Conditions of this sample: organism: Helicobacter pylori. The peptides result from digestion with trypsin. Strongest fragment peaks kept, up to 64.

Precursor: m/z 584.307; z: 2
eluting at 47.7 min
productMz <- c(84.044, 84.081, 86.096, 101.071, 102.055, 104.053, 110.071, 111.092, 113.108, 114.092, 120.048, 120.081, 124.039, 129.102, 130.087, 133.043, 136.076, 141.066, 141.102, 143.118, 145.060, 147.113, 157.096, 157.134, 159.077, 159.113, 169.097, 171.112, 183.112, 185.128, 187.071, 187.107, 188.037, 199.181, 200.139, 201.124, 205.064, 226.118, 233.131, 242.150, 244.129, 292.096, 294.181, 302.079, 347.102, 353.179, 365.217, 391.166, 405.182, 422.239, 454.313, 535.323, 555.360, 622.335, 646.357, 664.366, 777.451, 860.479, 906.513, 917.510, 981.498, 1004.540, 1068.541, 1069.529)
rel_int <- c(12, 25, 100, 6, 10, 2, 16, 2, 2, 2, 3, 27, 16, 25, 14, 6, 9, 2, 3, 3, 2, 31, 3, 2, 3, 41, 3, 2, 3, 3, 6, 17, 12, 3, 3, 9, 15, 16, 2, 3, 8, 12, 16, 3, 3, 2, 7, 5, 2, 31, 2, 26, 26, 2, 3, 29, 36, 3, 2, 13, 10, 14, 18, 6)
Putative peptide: VSGM(ox)LEIGAFK (0.99)
Theoretical neutral mass: 1166.6005 Da
Explained intensity: 79%
Cleavages seen: 10 of 10
Measured neutral mass: 1166.599 Da
Peak assignments: 147.11 y1; 294.18 y2; 365.22 y3; 422.24 y4; 535.32 y5; 664.37 y6; 777.45 y7; 981.50 y9; 1068.54 y10; 187.11 b2; 244.13 b3; 391.17 b4; 129.10 y1-H2O; 130.09 y1-NH3; 646.36 y6-H2O; 860.48 y8-CH4SO; 917.51 y9-CH4SO; 1004.54 y10-CH4SO; 169.10 b2-H2O; 226.12 b3-H2O; 159.11 a2; 143.12 int. IG-CO; 145.06 int. SG; 171.11 int. IG; 205.06 int. GM(ox); 242.15 int. IGA; 292.10 int. SGM(ox); 405.18 int. SGM(ox)L; 84.04 imm. E-H2O; 84.08 imm. K-NH3; 86.10 imm. L/I; 102.06 imm. E; 104.05 imm. M; 120.08 imm. F; 1069.53 y10+i